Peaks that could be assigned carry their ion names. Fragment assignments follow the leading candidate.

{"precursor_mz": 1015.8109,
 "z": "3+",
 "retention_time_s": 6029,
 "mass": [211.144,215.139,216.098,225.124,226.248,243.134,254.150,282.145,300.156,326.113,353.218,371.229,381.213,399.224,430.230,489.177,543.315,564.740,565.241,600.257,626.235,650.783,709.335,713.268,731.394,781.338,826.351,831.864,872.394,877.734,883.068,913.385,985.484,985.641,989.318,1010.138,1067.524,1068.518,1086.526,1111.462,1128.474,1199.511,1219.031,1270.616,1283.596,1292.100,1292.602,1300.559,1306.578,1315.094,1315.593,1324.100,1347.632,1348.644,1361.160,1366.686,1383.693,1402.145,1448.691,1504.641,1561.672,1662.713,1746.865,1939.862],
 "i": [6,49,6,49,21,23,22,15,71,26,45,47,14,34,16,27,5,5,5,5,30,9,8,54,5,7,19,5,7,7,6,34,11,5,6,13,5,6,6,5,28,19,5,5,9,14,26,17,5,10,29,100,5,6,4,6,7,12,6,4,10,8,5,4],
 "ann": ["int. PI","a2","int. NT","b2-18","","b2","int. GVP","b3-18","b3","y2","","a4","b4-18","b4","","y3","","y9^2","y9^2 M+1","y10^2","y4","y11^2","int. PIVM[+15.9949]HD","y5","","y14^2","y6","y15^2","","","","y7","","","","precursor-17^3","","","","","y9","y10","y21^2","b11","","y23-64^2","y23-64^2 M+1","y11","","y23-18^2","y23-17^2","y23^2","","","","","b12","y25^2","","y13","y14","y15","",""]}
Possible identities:
1) ELGVPIVM[+15.9949]HDYLTGGFTANTSLSHYC[+47.9847]R, 90%
Modifications: oxidation on M8 and trioxidation on C26 | Molecular formula: C132H201N35O44S2 | Precursor error: +3.3 ppm | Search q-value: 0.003 | Protein match: Ribulose bisphosphate carboxylase large chain (rbcL, O03042) | Residues: 259-285 | Protein's organism: Arabidopsis thaliana

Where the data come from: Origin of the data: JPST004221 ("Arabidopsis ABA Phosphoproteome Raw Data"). Organism(s): Arabidopsis thaliana. Conditions of this sample: strain: Col-0; genotype: wild type; material: shoot; treatment: abscisic acid (ABA); dose: 50 µM; time: 90 min; extract: phosphopeptide enrichment (HAMMOC). Proteolytic enzyme: trypsin. Data were collected with HCD fragmentation on Q Exactive.